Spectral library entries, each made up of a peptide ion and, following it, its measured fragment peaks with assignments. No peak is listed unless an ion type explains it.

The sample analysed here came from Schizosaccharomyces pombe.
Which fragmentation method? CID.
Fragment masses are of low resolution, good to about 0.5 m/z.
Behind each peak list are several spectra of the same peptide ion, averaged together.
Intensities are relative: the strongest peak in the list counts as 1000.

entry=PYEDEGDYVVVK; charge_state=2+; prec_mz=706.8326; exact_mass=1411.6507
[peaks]
> MZ 233.2 | y 172 | id a2
> MZ 261.1 | y 174 | id b2
> MZ 345.3 | y 79 | id y3
> MZ 390.2 | y 154 | id b3
> MZ 391.3 | y 54 | id b3 isotope
> MZ 505.2 | y 288 | id b4
> MZ 506.2 | y 69 | id b4 isotope
> MZ 607.4 | y 258 | id y5
> MZ 608.3 | y 117 | id y5 isotope
> MZ 634.1 | y 173 | id b5
> MZ 658.2 | y 58 | id y11 2+
> MZ 779.5 | y 566 | id y7
> MZ 780.5 | y 150 | id y7 isotope
> MZ 806.4 | y 256 | id b7
> MZ 908.5 | y 448 | id y8
> MZ 969.3 | y 91 | id b8
> MZ 1023.5 | y 667 | id y9
> MZ 1024.6 | y 209 | id y9 isotope
> MZ 1050.5 | y 54 | id b9-H2O
> MZ 1134.5 | y 130 | id y10-H2O
> MZ 1135.3 | y 69 | id y10-H2O isotope
> MZ 1152.2 | y 1000 | id y10
> MZ 1266.5 | y 123 | id b11
> MZ 1315.5 | y 222 | id y11
> MZ 1316.5 | y 155 | id y11 isotope
Match probability: 0.99

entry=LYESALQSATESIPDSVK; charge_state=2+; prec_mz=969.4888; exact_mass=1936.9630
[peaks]
> MZ 527.4 | y 86 | id y5-H2O
> MZ 545.4 | y 1000 | id y5
> MZ 658.4 | y 169 | id y6
> MZ 677.3 | y 46 | id b6
> MZ 745.4 | y 276 | id y7
> MZ 805.4 | y 58 | id b7
> MZ 1133.6 | y 175 | id y11
> MZ 1134.7 | y 69 | id y11 isotope
> MZ 1175.5 | y 94 | id b11-H2O
> MZ 1193.7 | y 128 | id b11
> MZ 1194.8 | y 37 | id b11 isotope
> MZ 1244.7 | y 68 | id y12-NH3
> MZ 1261.5 | y 80 | id y12
> MZ 1280.7 | y 93 | id b12
> MZ 1281.5 | y 40 | id b12 isotope
> MZ 1357.6 | y 193 | id y13-NH3
> MZ 1375.0 | y 133 | id y13
> MZ 1375.8 | y 253 | id b13-H2O
> MZ 1393.5 | y 321 | id b13
> MZ 1394.6 | y 152 | id b13 isotope
> MZ 1792.1 | y 66 | id b17
Match probability: 0.99

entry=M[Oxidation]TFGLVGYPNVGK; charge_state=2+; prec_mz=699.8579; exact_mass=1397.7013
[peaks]
> MZ 514.3 | y 504 | id y5
> MZ 515.3 | y 146 | id y5 isotope
> MZ 548.2 | y 163 | id b5-H2O
> MZ 566.1 | y 132 | id b5
> MZ 665.1 | y 328 | id b6
> MZ 677.3 | y 230 | id y6
> MZ 690.6 | y 375 | id prec-H2O 2+
> MZ 734.3 | y 1000 | id y7
> MZ 735.2 | y 333 | id y7 isotope
> MZ 833.5 | y 483 | id y8
> MZ 834.4 | y 180 | id y8 isotope
> MZ 867.2 | y 218 | id b8-H2O
> MZ 1003.6 | y 242 | id y10
> MZ 1004.6 | y 122 | id y10 isotope
> MZ 1150.6 | y 134 | id y11
Match probability: 0.99

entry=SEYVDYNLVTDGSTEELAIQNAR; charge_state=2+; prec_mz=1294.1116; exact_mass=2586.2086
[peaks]
> MZ 488.4 | y 306 | id y4
> MZ 601.4 | y 287 | id y5
> MZ 672.4 | y 403 | id y6
> MZ 785.5 | y 221 | id y7
> MZ 914.5 | y 281 | id y8
> MZ 966.5 | y 120 | id b8-H2O
> MZ 967.4 | y 126 | id b8-NH3
> MZ 984.6 | y 120 | id b8
> MZ 1043.6 | y 168 | id y9
> MZ 1044.4 | y 74 | id y9 isotope
> MZ 1065.5 | y 96 | id b9-H2O
> MZ 1083.6 | y 167 | id b9
> MZ 1144.7 | y 203 | id y10
> MZ 1231.7 | y 74 | id y11
> MZ 1270.8 | y 132 | id y12-H2O
> MZ 1403.6 | y 253 | id y13
> MZ 1404.6 | y 112 | id y13 isotope
> MZ 1443.5 | y 79 | id b13
> MZ 1504.7 | y 1000 | id y14
> MZ 1505.7 | y 448 | id y14 isotope
> MZ 1603.7 | y 347 | id y15
> MZ 1604.7 | y 173 | id y15 isotope
> MZ 1716.8 | y 163 | id y16
> MZ 1717.9 | y 77 | id y16 isotope
> MZ 1830.7 | y 178 | id y17
> MZ 1831.8 | y 88 | id y17 isotope
> MZ 1897.7 | y 99 | id b17-H2O
> MZ 1915.8 | y 180 | id b17
> MZ 1916.8 | y 96 | id b17 isotope
> MZ 1968.7 | y 92 | id b18-H2O
> MZ 1986.9 | y 140 | id b18
> MZ 1988.0 | y 120 | id b18 isotope
> MZ 1994.0 | y 106 | id y18
Match probability: 0.99

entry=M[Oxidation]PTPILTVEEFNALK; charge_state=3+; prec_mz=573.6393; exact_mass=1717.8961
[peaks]
> MZ 260.1 | y 70 | id y2
> MZ 331.2 | y 78 | id y3
> MZ 426.1 | y 465 | id y7 2+
> MZ 435.3 | y 114 | id b8 2+
> MZ 445.3 | y 121 | id y4
> MZ 475.1 | y 98 | id y8 2+
> MZ 490.8 | y 88 | id b9-H2O 2+
> MZ 525.8 | y 128 | id y9 2+
> MZ 538.2 | y 83 | id b5-H2O
> MZ 592.4 | y 281 | id y5
> MZ 637.7 | y 78 | id b11 2+
> MZ 669.2 | y 186 | id b6
> MZ 721.4 | y 350 | id y6
> MZ 722.4 | y 90 | id y6 isotope
> MZ 730.4 | y 1000 | id b13 2+
> MZ 770.4 | y 223 | id b7
> MZ 787.4 | y 290 | id b14 2+
> MZ 850.4 | y 674 | id y7
> MZ 851.5 | y 216 | id y7 isotope
> MZ 869.4 | y 213 | id b8
> MZ 870.5 | y 65 | id b8 isotope
> MZ 1127.4 | y 96 | id b10
Match probability: 0.99

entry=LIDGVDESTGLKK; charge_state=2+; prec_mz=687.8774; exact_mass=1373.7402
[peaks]
> MZ 227.2 | y 69 | id b2
> MZ 342.2 | y 73 | id b3
> MZ 470.2 | y 67 | id a5
> MZ 498.2 | y 64 | id b5
> MZ 517.5 | y 381 | id y10 2+
> MZ 565.9 | y 81 | id y11-H2O 2+
> MZ 575.0 | y 1000 | id y11 2+
> MZ 613.2 | y 178 | id b6
> MZ 631.5 | y 214 | id y12 2+
> MZ 633.3 | y 155 | id y6
> MZ 678.8 | y 299 | id prec-H2O 2+
> MZ 762.4 | y 329 | id y7
> MZ 763.4 | y 102 | id y7 isotope
> MZ 859.4 | y 68 | id y8-H2O
> MZ 860.4 | y 78 | id y8-NH3
> MZ 877.4 | y 608 | id y8
> MZ 878.4 | y 204 | id y8 isotope
> MZ 976.5 | y 77 | id y9
> MZ 1033.4 | y 251 | id y10
> MZ 1148.5 | y 576 | id y11
> MZ 1149.4 | y 303 | id y11 isotope
Match probability: 0.99